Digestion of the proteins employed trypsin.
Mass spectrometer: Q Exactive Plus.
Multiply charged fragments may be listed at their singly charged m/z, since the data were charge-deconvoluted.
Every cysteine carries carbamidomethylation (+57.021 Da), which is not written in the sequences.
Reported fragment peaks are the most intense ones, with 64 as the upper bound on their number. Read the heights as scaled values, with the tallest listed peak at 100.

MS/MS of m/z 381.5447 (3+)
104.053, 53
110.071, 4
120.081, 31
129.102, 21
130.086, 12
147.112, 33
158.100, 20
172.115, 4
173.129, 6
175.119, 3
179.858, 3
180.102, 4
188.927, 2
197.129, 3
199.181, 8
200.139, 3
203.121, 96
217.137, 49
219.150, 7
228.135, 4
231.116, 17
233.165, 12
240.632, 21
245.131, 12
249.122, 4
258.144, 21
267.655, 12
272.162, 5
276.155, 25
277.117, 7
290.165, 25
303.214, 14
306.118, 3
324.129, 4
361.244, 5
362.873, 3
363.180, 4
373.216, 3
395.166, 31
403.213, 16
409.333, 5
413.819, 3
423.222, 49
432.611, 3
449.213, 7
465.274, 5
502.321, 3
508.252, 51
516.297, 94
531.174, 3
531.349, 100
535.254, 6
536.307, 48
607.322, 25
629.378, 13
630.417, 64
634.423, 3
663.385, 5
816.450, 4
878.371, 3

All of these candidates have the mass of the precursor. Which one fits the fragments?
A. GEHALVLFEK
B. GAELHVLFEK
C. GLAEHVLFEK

A
Matched b and y fragment ions: 8 for A, 6 for B and 6 for C.

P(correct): 0.99
Peak labels:
110.07  H immonium
120.08  F immonium
129.10  y1-H2O
130.09  y1-NH3
147.11  y1
258.14  y2-H2O
276.16  y2
306.12  b3-H2O
324.13  b3
395.17  b4
423.22  y3
508.25  b5
536.31  y4
607.32  b6